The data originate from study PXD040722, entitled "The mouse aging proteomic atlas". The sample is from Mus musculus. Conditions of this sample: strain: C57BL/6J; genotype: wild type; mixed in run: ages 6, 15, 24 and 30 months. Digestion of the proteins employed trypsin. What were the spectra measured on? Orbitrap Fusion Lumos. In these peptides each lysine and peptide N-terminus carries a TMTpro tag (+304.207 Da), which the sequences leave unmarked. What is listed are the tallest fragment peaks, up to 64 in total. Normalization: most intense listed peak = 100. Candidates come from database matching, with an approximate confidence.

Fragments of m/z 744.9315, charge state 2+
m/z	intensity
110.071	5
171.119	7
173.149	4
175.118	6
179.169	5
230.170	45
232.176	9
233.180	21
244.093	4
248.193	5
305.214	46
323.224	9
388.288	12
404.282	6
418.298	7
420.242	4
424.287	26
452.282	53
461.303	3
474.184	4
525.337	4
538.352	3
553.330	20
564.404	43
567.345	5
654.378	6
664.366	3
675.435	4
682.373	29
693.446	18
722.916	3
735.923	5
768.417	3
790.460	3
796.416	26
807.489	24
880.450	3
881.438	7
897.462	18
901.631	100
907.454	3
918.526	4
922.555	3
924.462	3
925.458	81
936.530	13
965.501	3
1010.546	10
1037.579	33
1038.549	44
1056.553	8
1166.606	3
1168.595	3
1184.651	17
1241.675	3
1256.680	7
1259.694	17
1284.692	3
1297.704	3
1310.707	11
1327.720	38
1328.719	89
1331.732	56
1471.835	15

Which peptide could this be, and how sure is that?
{"FTENEIK": "very high, 99%"}

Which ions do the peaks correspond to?
int EN 244.09; tag ion 305.21; a_1 424.29; b_1 452.28; int TENE 474.18; a_2 525.34; b_2 553.33; y_2 564.40; a_3 654.38; b_3-18 664.37; y_3-18 675.44; b_3 682.37; y_3 693.45; precursor-18^2 735.92; a_4 768.42; y_4-17 790.46; b_4 796.42; y_4 807.49; a_5 897.46; b_5-18 907.45; y_5-18 918.53; b_5 925.46; y_5 936.53; a_6 1010.55; y_6 1037.58; b_6 1038.55

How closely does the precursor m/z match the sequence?
The calculated value is m/z 744.9313, and the resulting error is +0.2 ppm.

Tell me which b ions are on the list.
b1, b2, b3, b4, b5 and b6.